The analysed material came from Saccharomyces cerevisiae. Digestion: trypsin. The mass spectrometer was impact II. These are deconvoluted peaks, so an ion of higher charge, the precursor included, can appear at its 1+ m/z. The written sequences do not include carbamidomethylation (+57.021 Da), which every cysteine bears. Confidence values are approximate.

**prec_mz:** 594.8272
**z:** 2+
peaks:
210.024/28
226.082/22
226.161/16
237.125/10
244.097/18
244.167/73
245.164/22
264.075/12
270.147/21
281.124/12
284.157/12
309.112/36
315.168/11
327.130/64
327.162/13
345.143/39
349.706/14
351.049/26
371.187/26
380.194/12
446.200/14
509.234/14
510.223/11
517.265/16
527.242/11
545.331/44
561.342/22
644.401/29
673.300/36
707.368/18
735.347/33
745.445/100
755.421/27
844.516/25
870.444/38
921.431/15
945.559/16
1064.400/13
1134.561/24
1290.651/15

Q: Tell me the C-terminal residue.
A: K, lysine.

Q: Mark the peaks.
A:
| m/z | ion |
|---|---|
| 244.17 | y(2) +PK |
| 545.33 | y(5) +STL |
| 644.40 | y(6) +V |
| 745.45 | y(7) +T |
| 844.52 | y(8) +V |
| 945.56 | y(9) +T |
| 244.10 | b(2) +EN |
| 345.14 | b(3) +T |
| 226.08 | b(2)-H2O |
| 327.13 | b(3)-H2O |
| 527.24 | b(5)-H2O |
| 315.17 | int. NTV |

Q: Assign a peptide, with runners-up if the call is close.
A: ENTVTVSTLPK (prob. 99%)

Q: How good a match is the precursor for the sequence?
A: Taking 594.8272 as the calculated m/z, the error equals +0.1 ppm.